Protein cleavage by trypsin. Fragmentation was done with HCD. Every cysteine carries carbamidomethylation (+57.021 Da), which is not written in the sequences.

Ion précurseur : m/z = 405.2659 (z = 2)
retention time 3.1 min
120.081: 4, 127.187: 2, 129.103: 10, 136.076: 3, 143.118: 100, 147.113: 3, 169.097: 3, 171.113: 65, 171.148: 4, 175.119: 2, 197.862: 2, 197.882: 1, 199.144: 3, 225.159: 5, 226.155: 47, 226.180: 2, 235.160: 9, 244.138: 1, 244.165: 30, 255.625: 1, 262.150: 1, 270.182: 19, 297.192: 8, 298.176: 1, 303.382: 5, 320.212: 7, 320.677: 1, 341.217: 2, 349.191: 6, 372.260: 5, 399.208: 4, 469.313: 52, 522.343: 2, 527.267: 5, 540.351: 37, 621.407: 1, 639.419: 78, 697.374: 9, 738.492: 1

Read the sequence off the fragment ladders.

With m/z 405.2659 and charge 2+, the precursor has a neutral mass of 808.517 Da.

Reading from the C-terminal end, the y series starts at water plus a proton (19.018):
y1 147.113: +128.095 = K
y2 244.165: +97.052 = P
y3 372.260: +128.095 = K
y4 469.313: +97.053 = P
y5 540.351: +71.038 = A
y6 639.419: +99.068 = V
From the end of the y ladder to the whole peptide (MH+): 170.11 = tentatively A + V, or G + L/I, order unknown

b ions, from the N-terminus, starting at a proton (1.007):
b2 171.113: +170.106 = tentatively A + V, or G + L/I, order unknown
b3 270.182: +99.069 = V
b4 341.217: +71.035 = A

Partial sequence: [gap 170.106]VAPKPK.

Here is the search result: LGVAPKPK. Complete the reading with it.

The gap of 170.106 is LG, calculated 170.106.
Calculated mass 808.517 Da; observed 808.517 Da.

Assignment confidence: firm, 98%
Marked peaks: y1 147.113 | y2 244.165 | y3 372.260 | y4 469.313 | y4++ 235.160 | y5 540.351 | y6 639.419 | y6++ 320.212 | b2 171.113 | b3 270.182 | b4 341.217 | y1-H2O 129.103 | y2-H2O 226.155 | a2 143.118 | int AP 169.097 | int APK 297.192